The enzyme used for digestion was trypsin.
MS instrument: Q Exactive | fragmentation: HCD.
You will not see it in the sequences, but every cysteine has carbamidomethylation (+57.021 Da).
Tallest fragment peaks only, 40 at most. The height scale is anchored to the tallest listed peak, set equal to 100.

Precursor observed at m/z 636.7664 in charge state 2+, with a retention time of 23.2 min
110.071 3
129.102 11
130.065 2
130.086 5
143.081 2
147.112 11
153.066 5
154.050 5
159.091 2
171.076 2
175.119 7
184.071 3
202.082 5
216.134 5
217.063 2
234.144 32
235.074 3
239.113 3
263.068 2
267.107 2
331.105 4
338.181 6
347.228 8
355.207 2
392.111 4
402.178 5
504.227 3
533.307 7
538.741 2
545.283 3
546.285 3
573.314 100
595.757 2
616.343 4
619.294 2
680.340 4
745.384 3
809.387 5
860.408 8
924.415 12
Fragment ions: 147.112 is y1 +K, 234.144 is y2 +S, 347.228 is y3 +L, 533.307 is y4 +W, 680.340 is y5 +M[Oxidation], 809.387 is y6 +E, 924.415 is y7 +D, 202.082 is b3 +GGS, 129.102 is y1-H2O, 130.086 is y1-NH3, 216.134 is y2-H2O, 616.343 is y5-CH4SO, 745.384 is y6-CH4SO, 860.408 is y7-CH4SO, 184.071 is b3-H2O, 331.105 is b4-H2O, 392.111 is internal-M[Oxidation]DE, 159.091 is imm. W
Candidate: GGSM[Oxidation]DEM[Oxidation]WLSK (near certain, 99%)
Mods: oxidation on M4 and oxidation on M7
Elemental formula: C52H81N13O20S2
Calculated mass: 1271.5162 Da
Precursor error: +1.6 ppm
Matched intensity: 45%
Precursor neutral mass: 1271.518 Da